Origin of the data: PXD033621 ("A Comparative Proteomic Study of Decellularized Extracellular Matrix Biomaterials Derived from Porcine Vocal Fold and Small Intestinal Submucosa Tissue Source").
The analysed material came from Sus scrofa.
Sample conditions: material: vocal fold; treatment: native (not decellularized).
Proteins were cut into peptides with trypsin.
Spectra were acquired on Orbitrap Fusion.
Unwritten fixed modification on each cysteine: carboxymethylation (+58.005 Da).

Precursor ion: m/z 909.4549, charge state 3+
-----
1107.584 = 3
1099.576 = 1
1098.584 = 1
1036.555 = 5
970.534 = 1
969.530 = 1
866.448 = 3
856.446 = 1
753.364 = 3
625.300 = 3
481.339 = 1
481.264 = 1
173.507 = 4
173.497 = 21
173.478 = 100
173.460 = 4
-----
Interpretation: LEGSEVQLLEYEASAAGLIQSFSER, probability 90%
Calculated mass: 2725.3447 Da; Mass error: -0.7 ppm; Backbone bonds with an ion: 8 of 24; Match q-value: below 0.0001; Measured neutral mass: 2725.343 Da
Fragment assignments: 481.264 -> y8-H2O++, 625.300 -> y5, 753.364 -> y6, 856.446 -> b8, 866.448 -> y7, 969.530 -> b9, 970.534 -> b9 isotope, 1036.555 -> y9, 1098.584 -> b10, 1107.584 -> y10